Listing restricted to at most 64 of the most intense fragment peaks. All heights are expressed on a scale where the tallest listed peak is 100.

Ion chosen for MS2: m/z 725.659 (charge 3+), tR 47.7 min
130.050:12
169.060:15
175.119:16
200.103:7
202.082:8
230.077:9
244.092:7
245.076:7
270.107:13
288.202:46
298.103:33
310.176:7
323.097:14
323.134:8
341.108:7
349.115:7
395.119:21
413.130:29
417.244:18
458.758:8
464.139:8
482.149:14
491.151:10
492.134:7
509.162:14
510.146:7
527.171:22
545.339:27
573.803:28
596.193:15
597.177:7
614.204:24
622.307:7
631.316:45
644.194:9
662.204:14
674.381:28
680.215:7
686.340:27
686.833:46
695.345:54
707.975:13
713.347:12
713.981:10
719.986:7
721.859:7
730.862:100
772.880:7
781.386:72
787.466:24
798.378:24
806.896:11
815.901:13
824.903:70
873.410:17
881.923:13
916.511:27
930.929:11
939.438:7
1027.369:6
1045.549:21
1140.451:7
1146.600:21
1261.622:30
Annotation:
y1	175.119
y2	288.202
y3	417.244
y4	545.339
y5	674.381
y6	787.466
y7	916.511
y7 2+	458.758
y8	1045.549
y9	1146.600
y9 2+	573.803
y10	1261.622
y10 2+	631.316
y11 2+	695.345
y12 2+	730.862
y13 2+	781.386
y14 2+	824.903
y15 2+	881.923
y16 2+	939.438
b2	169.060
b3	298.103
b4	413.130
b5	527.171
b6	614.204
y10-H2O 2+	622.307
y11-H2O 2+	686.340
y11-NH3 2+	686.833
y12-H2O 2+	721.859
y13-NH3 2+	772.880
y14-H2O 2+	815.901
y15-NH3 2+	873.410
y16-NH3 2+	930.929
b4-H2O	395.119
b5-H2O	509.162
b5-NH3	510.146
b6-H2O	596.193
b6-NH3	597.177
a3	270.107
prec-NH3 3+	719.986
AQ internal	200.103
NS internal	202.082
DN internal	230.077
QD internal	244.092
ED internal	245.076
Proposed sequence: (-17.03)-QGEDNSTAQDTEELEKEIR - 0.99
PTMs: cyclisation to pyroglutamate on the N-terminus; Chemical formula: C87H139N25O40; Calculated monoisotopic mass: 2173.9611 Da; Intensity explained: 83%; From protein: Protein LYRIC (MTDH, Q86UE4); Residues: 452-470; Taxon: Homo sapiens; Neutral mass: 2173.955 Da

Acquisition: Species sampled: Homo sapiens. The protease used was trypsin. Fragmentation mode: HCD.